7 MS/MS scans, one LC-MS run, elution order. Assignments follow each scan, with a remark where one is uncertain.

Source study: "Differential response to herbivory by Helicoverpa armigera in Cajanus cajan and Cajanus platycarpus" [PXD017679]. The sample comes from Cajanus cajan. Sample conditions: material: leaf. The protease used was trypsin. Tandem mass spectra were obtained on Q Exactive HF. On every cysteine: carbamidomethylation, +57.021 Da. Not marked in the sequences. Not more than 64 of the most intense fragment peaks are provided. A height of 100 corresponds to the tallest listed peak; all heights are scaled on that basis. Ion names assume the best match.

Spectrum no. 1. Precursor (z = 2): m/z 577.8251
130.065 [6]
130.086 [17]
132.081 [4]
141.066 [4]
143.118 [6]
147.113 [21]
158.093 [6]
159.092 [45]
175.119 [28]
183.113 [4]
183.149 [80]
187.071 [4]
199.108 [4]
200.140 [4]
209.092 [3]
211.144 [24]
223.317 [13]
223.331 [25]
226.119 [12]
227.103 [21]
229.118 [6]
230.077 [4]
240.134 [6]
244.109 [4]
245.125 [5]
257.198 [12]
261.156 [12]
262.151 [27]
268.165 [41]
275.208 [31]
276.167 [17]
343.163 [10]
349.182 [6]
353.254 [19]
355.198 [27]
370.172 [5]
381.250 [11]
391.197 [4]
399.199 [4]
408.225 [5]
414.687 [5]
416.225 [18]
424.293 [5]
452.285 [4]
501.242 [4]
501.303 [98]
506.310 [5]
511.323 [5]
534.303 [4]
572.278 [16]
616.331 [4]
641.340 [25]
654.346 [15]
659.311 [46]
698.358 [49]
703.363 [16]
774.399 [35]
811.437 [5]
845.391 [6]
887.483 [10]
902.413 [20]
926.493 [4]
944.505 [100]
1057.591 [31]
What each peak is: 147.113 y1 +K, 275.208 y2 +K, 501.303 y4 +PE, 616.331 y5 +D, 703.363 y6 +S, 774.399 y7 +A, 887.483 y8 +L, 944.505 y9 +G, 1057.591 y10 +L, 211.144 b2 +PL, 268.165 b3 +G, 381.250 b4 +L, 452.285 b5 +A, 654.346 b7 +SD, 130.086 y1-NH3, 257.198 y2-H2O, 926.493 y9-H2O, 183.149 a2, 353.254 a4, 424.293 a5, 199.108 internal-PE-CO, 209.092 internal-PE-H2O, 227.103 internal-PE, 355.198 internal-PEK
Putative peptide: PLGLASDPEKK [firm, 99%]
Precursor error: +1.2 ppm
Intensity explained: 57%
Species: Cajanus cajan

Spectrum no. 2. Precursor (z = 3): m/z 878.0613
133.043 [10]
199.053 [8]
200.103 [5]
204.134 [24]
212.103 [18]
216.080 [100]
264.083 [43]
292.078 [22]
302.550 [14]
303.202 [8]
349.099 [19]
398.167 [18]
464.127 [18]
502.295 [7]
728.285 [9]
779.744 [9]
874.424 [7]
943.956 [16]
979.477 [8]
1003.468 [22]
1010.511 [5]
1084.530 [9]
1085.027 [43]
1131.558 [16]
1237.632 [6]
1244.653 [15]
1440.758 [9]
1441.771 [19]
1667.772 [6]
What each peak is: 204.134 y2 +GK, 303.202 y3 +V, 502.295 y5 +AQ, 874.424 y8 +EQD, 1003.468 y9 +E, 1131.558 y10 +K, 1244.653 y11 +L, 1440.758 y13 +PV, 1084.530 y20²⁺, 292.078 b2 +CM, 349.099 b3 +G, 464.127 b4 +D, 133.043 a1, 264.083 a2, 200.103 internal-AQ, 212.103 internal-PN, 398.167 internal-DPNA, 1085.027 y20²⁺+i, 1441.771 y13+i
Putative peptide: CMGDPNADSENPVLKEEQDAQVGK with an M+1 precursor [good, 85%] / something unlisted [speculative, 15%]
Intensity explained: 65%
Species: Cajanus cajan

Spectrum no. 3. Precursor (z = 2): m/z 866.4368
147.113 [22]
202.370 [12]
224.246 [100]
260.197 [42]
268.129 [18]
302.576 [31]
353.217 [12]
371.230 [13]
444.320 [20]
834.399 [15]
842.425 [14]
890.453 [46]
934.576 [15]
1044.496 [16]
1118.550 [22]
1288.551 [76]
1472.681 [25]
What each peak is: 147.113 y1 +K, 260.197 y2 +L, 444.320 y4 +LA, 890.453 y8, 1118.550 y10 +DL, 371.230 b3 +KVE(me), 842.425 b7, 1044.496 b9 +SD, 1288.551 b11 +ED, 1472.681 b13 +LA, 353.217 b3-H2O
Putative peptide: KVE(me)NEDLSDEDLALK [tentative, 40%] / K(me)VENEDLSDEDLALK [tentative, 40%] / something unlisted [speculative, 20%]
Species: Cajanus cajan

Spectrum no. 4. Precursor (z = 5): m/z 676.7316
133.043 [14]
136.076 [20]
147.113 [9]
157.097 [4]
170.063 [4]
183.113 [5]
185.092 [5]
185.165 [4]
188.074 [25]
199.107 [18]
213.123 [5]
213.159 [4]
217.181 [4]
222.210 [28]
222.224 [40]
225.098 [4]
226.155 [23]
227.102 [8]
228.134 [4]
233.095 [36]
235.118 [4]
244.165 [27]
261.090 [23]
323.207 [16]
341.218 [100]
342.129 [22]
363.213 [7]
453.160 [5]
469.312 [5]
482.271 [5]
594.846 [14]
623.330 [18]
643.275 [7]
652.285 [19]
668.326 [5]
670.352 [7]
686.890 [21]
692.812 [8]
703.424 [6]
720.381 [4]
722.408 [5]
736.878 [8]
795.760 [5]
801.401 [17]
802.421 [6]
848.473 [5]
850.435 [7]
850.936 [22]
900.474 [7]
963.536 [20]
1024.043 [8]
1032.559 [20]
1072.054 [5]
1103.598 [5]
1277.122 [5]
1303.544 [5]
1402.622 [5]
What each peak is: 147.113 y1 +K, 244.165 y2 +P, 341.218 y3 +P, 469.312 y4 +K, 703.424 y6 +PH, 963.536 y8 +PY, 482.271 y8²⁺, 594.846 y10²⁺ +PK, 686.890 y12²⁺ +PS, 722.408 y13²⁺ +A, 802.421 y14²⁺ +C, 1024.043 y19²⁺, 261.090 b2 +ME, 226.155 y2-H2O, 323.207 y3-H2O, 233.095 a2, 157.097 internal-PS-CO, 185.092 internal-PS, 185.165 internal-VL-CO, 199.107 internal-EP-CO, 213.159 internal-VL, 225.098 internal-SH, 227.102 internal-EP, 235.118 internal-PH, 342.129 internal-PED, 363.213 internal-PHK, 623.330 internal-PYPHK, 670.352 internal-PSPKPY, 720.381 internal-PKPYPH, 133.043 Imm-C(cam), 136.076 Imm-Y
Putative peptide: MEPEDMYVLSHSGSVLCAPSPKPYPHKPPK with an M+1 precursor [good, 90%]
Intensity explained: 63%
Species: Cajanus cajan

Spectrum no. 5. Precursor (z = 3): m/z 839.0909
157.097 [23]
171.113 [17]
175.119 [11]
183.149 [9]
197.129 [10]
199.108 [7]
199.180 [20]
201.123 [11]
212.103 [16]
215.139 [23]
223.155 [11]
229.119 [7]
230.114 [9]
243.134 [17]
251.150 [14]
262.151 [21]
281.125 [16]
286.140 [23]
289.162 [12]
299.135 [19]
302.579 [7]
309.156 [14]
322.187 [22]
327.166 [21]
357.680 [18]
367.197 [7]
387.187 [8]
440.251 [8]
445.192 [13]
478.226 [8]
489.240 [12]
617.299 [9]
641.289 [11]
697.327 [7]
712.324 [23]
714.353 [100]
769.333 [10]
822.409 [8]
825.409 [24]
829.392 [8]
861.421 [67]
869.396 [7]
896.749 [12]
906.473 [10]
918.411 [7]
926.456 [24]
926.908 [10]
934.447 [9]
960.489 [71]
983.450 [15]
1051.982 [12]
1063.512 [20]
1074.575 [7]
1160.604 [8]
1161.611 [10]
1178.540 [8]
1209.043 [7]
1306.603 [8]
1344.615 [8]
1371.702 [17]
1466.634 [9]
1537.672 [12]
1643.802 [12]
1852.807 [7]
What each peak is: 175.119 y1 +R, 289.162 y2 +N, 489.240 y4 +AE, 617.299 y5 +Q, 309.156 y5²⁺, 714.353 y6 +P, 357.680 y6²⁺, 861.421 y7 +F, 960.489 y8 +V, 1160.604 y10 +SI, 1371.702 y12 +PN, 157.097 b2 +GV, 286.140 b3 +E, 829.392 b8, 697.327 y6-NH3, 367.197 b4-H2O, 201.123 internal-VT, 212.103 internal-PN, 215.139 internal-IE-CO, 229.119 internal-VE, 243.134 internal-IE, 281.125 internal-PNS-H2O, 299.135 internal-PNS, 445.192 internal-EVTD, 1161.611 y10+i
Putative peptide: GVEVTDEVIEAPNSIVFPQAENR with an M+2 precursor [firm, 99%]
Intensity explained: 53%
Species: Cajanus cajan

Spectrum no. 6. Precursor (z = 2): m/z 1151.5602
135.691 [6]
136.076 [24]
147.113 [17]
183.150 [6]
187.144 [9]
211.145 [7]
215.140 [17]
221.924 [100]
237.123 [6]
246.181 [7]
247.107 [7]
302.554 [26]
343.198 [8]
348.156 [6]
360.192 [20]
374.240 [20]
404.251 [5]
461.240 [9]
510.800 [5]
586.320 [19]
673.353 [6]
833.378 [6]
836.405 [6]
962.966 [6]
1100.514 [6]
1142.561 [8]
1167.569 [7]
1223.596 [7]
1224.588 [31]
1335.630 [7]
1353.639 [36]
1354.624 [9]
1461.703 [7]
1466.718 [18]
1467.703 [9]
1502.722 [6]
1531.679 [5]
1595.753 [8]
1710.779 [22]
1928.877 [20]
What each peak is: 147.113 y1 +K, 246.181 y2 +V, 374.240 y4 +GA, 586.320 y6 +PD, 673.353 y7 +S, 1167.569 y11, 1224.588 y12 +G, 1353.639 y13 +E, 1466.718 y14 +I, 1595.753 y15 +E, 1710.779 y16 +D, 962.966 y18²⁺ +TL, 215.140 b2 +LT, 836.405 b7, 1928.877 b17, 1335.630 y13-H2O, 360.192 b3-H2O, 461.240 b4-H2O, 187.144 a2, 1142.561 prec-H2O²⁺, 136.076 Imm-Y
Putative peptide: LTYTLDEIEGPFEVSPDGAVK plus a sodium ion in place of a proton (+21.982 Da), site not determined [good, 90%]
Species: Cajanus cajan

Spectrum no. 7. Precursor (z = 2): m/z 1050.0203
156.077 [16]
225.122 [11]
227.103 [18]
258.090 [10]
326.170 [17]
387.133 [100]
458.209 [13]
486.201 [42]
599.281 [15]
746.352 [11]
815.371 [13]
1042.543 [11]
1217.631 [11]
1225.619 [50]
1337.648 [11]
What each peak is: 156.077 y1 +H, 815.371 y8, 1225.619 y12, 258.090 b2 +CP, 387.133 b3 +E, 486.201 b4 +V, 599.281 b5 +L, 746.352 b6 +F, 458.209 a4, 227.103 internal-PE, 326.170 internal-PEV
Putative peptide: CPEVLFQPSLIGMEATGIH [good, 90%]
Precursor error: +1.6 ppm
Intensity explained: 87%
Species: Cajanus cajan